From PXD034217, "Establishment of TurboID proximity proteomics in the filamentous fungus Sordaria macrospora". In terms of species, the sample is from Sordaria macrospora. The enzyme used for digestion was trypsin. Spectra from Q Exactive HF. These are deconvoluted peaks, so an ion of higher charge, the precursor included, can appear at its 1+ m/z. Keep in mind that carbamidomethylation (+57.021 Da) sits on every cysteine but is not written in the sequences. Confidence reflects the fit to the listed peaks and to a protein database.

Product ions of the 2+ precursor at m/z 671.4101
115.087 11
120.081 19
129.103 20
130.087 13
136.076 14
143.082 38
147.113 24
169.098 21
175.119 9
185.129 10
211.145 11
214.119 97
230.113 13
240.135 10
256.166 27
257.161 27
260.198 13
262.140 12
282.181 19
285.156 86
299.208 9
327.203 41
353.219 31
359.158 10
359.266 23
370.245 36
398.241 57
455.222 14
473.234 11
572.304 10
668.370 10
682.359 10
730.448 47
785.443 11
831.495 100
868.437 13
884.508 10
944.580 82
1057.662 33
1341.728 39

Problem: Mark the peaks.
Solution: a2+ = 115.087, y1-H2O+ = 129.103, y1-NH3+ = 130.087, b2+ = 143.082, y1+ = 147.113, int(AL) = 185.129, b3+ = 214.119, int(AAL) = 256.166, a4+ = 257.161, y2+ = 260.198, b4+ = 285.156, int(AAAL) = 327.203, y3+ = 359.266, a5+ = 370.245, b5+ = 398.241, y7+ = 730.448, y8+ = 831.495, y9+ = 944.580, y10+ = 1057.662

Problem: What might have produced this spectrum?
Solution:
#1 AAAALITGNTVVLK (prob. 0.99)

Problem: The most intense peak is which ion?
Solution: The peak at m/z 831.495 comes from y8+, that is, the last 8 residues (TGNTVVLK), charge 1+.

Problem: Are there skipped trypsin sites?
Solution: It has none.

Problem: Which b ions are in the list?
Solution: b2, b3, b4 and b5.